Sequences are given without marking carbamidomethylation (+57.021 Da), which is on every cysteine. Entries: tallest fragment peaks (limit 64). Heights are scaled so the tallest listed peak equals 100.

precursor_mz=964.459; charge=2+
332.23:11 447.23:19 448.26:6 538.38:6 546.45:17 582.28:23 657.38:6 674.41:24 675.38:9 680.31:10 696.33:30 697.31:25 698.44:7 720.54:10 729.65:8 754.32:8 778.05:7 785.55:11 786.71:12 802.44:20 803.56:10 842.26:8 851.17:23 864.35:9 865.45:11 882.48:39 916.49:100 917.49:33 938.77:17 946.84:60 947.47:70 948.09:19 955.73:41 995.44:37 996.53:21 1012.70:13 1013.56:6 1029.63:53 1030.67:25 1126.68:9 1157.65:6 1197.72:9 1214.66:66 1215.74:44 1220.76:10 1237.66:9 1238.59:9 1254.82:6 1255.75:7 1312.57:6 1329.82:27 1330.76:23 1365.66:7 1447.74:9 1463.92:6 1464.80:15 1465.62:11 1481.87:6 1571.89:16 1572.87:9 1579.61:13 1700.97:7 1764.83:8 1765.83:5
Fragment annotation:
| m/z | ion |
|---|---|
| 332.23 | y3 +NAK |
| 447.23 | y4 +D |
| 546.45 | y5 +V |
| 674.41 | y6 +Q |
| 802.44 | y7 +Q |
| 916.49 | y8 +N |
| 1029.63 | y9 +I |
| 1157.65 | y10 +Q |
| 1214.66 | y11 +G |
| 1329.82 | y12 +D |
| 729.65 | y13²⁺ +Q |
| 1571.89 | y14 +N |
| 786.71 | y14²⁺ |
| 1700.97 | y15 +E |
| 851.17 | y15²⁺ |
| 1126.68 | b10 |
| 1254.82 | b11 +Q |
| 1481.87 | b13 +QV |
| 657.38 | y6-NH3 |
| 1197.72 | y11-NH3 |
| 1312.57 | y12-NH3 |
| 720.54 | y13-H2O²⁺ |
| 582.28 | b5-NH3 |
| 696.33 | b6-H2O |
| 754.32 | b7-NH3 |
| 882.48 | b8-NH3 |
| 995.44 | b9-NH3 |
| 1237.66 | b11-NH3 |
| 1365.66 | b12-NH3 |
| 1463.92 | b13-H2O |
| 1464.80 | b13-NH3 |
| 1764.83 | b16-NH3 |
| 955.73 | parent-H2O²⁺ |
| 448.26 | y4 13C |
| 675.38 | y6 13C |
| 803.56 | y7 13C |
| 917.49 | y8 13C |
| 996.53 | b9-NH3 13C |
| 1030.67 | y9 13C |
| 1215.74 | y11 13C |
| 1330.76 | y12 13C |
| 1465.62 | b13-NH3 13C |
| 1572.87 | y14 13C |
| 1765.83 | b16-NH3 13C |
Leading candidate: QVENQDGQINQQVDNAK (99%)
Mods: none; Elemental formula: C77H126N26O32; Calculated monoisotopic mass: 1926.9031 Da; Matched intensity: 73%; Backbone bonds with an ion: 13 of 16; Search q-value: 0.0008

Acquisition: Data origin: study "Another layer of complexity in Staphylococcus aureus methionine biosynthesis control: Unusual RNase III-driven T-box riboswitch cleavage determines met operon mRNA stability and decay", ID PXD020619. Source species: Staphylococcus aureus subsp. aureus str. Newman. Experimental condition: strain: Newman; material: cells; medium: chemically defined medium without methionine; treatment: methionine addition after methionine deprivation; dose: 10 mM methionine. Protease used: trypsin. Expect fragment mass errors of up to 0.5 m/z.